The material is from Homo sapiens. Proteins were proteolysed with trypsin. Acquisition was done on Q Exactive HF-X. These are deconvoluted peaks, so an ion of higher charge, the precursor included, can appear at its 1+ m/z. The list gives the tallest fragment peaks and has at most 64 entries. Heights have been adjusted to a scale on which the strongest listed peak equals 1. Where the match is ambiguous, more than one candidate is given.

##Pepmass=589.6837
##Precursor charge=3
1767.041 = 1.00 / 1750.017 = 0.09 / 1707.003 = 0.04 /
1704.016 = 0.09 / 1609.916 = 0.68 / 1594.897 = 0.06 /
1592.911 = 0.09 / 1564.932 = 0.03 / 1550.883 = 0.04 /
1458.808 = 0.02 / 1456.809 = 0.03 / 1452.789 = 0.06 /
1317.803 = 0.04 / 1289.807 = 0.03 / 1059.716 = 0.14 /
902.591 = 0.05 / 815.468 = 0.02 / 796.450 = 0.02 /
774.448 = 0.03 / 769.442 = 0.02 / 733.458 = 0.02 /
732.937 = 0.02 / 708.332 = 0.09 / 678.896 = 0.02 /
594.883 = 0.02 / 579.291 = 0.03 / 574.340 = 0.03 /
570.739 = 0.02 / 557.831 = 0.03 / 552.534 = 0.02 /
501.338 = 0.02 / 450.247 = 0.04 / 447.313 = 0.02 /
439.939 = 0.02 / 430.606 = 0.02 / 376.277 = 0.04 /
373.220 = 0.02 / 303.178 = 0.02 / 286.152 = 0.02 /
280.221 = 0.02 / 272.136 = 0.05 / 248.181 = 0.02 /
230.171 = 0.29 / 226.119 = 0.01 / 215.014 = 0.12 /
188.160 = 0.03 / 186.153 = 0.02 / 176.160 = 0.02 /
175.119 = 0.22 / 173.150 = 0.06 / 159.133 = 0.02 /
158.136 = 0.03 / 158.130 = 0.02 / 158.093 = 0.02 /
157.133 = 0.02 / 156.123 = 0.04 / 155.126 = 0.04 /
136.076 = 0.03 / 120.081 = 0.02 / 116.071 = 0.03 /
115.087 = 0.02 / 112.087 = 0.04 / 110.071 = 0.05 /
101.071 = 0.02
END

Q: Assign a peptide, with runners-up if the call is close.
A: (tmt)-K(tmt)K(tmt)DEEFQR
Match probability: 99%

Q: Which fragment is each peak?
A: 1767.041 is precursor, 230.171 is intact tag, 175.119 is y1, 1059.716 is b3, 708.332 is y5, 112.087 is imm R-NH3, 450.247 is y3, 1317.803 is b5, 579.291 is y4, 1289.807 is a5, 732.937 is b6²⁺, 120.081 is imm F, 158.093 is y1-NH3, 303.178 is y2, 101.071 is imm Q, 594.883 is b4²⁺, 286.152 is y2-NH3

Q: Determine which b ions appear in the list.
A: b3, b4, b5 and b6.

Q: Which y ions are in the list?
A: y1, y2, y3, y4 and y5.

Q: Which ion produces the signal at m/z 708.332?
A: That peak, m/z 708.332, is y5: the last 5 residues (EEFQR), charge 1+.

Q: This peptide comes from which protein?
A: Putative divalent cation/proton antiporter TMEM165 (TMEM165, Q9HC07), residues 199 to 206.